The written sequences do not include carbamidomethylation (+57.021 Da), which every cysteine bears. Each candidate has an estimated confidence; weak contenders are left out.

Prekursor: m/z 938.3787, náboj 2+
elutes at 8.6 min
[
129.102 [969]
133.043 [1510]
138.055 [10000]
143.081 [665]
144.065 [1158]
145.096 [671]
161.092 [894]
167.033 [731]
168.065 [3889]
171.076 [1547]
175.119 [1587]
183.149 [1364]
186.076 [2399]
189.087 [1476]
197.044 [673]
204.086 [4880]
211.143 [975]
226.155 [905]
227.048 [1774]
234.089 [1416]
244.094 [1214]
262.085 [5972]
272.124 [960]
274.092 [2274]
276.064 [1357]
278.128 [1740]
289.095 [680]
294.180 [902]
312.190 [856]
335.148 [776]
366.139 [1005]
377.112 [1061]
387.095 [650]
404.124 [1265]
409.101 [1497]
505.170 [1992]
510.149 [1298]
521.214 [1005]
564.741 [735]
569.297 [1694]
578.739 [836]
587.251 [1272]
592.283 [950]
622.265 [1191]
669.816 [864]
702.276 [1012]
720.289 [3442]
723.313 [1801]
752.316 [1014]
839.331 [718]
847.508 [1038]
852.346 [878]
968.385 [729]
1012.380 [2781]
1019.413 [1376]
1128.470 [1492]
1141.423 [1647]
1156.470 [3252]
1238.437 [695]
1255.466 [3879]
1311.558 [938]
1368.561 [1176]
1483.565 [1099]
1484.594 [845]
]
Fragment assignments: {"720.29": "y6", "1156.47": "b11", "171.08": "b2-H2O", "133.04": "immonium C(cam)", "409.10": "y3", "1128.47": "a11", "189.09": "b2", "1019.41": "b10", "510.15": "y4", "702.28": "y6-H2O", "272.12": "b3-H2O", "1311.56": "y12", "161.09": "a2", "578.74": "b11++", "839.33": "y7-H2O"}
Proposed sequence: STTDCGGPKDHPLTCDD, probability 0.90
Modified residues: only the fixed ones
Monoisotopic mass: 1874.7411 Da
Backbone bonds with an ion: 6 of 16
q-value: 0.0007
Specificity: one end was not made by the enzyme
Order not fixed by the main ion series: S1-T2, T3-C5, G6-D10, P12-L13, C15-D17

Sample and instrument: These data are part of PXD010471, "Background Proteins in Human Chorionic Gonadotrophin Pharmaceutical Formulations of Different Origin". This sample is of Homo sapiens origin. Proteolysis: trypsin. Spectra from Q Exactive, fragmentation method HCD.